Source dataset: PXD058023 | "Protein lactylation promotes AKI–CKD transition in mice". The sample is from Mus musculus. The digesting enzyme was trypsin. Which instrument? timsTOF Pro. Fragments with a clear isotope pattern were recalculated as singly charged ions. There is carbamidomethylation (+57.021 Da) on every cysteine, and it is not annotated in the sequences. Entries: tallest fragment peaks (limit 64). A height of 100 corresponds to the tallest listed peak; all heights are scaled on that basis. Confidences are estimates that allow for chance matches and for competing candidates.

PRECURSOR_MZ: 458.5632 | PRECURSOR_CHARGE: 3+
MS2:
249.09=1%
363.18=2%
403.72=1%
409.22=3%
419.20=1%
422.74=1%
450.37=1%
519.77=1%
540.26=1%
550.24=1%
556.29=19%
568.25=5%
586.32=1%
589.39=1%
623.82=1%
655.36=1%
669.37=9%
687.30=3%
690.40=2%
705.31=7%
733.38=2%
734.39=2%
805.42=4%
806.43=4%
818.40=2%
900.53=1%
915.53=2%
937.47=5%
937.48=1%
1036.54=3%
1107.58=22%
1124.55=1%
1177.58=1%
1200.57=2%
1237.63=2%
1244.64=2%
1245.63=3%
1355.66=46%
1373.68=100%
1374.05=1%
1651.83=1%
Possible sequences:
* EHAVMHLFYAR - 0.99
Formula: C63H92N18O15S
Calculated monoisotopic mass: 1372.6710 Da
Matched intensity: 70%
Bonds covered: 8 of 10
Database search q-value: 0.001
From protein: Probable leucine--tRNA ligase, mitochondrial (Lars2, Q8VDC0)
Residues: 561-571
Species: Mus musculus
Order taken from the database: Y9-R11
Peak annotations: 409.22 (y3); 556.29 (y4); 669.37 (y5); 806.43 (y6); 403.72 (y6²⁺); 937.47 (y7); 1036.54 (y8); 1107.58 (y9); 1244.64 (y10); 568.25 (b5); 705.31 (b6); 818.40 (b7); 249.09 (b2-H2O); 419.20 (b4-H2O); 550.24 (b5-H2O); 687.30 (b6-H2O); 540.26 (a5); 1373.68 (prec)